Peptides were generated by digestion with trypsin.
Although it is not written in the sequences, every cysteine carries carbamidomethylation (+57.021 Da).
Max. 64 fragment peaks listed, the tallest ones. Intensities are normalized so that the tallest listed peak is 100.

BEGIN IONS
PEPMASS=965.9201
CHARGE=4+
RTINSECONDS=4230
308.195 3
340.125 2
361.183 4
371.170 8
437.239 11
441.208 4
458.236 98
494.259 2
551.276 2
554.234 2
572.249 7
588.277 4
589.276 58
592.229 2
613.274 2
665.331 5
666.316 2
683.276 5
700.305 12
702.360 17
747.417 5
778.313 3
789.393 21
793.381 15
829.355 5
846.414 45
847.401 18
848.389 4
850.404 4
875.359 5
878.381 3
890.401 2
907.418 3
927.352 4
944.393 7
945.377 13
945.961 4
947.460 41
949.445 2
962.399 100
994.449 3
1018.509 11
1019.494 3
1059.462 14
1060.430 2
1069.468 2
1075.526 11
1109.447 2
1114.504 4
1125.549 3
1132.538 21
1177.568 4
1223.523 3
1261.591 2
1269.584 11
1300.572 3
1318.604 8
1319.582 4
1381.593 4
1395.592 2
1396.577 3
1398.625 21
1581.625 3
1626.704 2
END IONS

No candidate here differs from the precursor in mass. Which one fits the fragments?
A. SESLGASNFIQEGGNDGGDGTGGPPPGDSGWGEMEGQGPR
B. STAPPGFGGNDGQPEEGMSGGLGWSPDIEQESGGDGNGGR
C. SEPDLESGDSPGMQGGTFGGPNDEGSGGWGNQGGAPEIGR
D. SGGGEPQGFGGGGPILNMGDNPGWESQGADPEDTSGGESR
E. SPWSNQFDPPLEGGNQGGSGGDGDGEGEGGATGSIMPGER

Option E. b and y ion matches: 0 for A, 1 for B, 0 for C, 0 for D and 20 for E.

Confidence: 0.90
Ion assignments:
308.195 int PPL
361.183 y(3)
371.170 b(3)
437.239 int PPLE
441.208 y(4)-NH3
458.236 y(4)
494.259 int PPLEG
554.234 b(5)-H2O
572.249 b(5)
589.276 y(5)
613.274 int PWSNQ
683.276 b(6)-NH3
700.305 b(6)
702.360 y(6)
789.393 y(7)
829.355 b(7)-H2O
846.414 y(8)
944.393 b(8)-H2O
945.377 b(8)-NH3
947.460 y(9)
962.399 b(8)
1018.509 y(10)
1059.462 b(9)
1075.526 y(11)
1109.447 y(25)-NH3^2+
1132.538 y(12)
1261.591 y(13)
1269.584 b(11)
1318.604 y(14)
1381.593 b(12)-NH3
1398.625 b(12)
1626.704 b(15)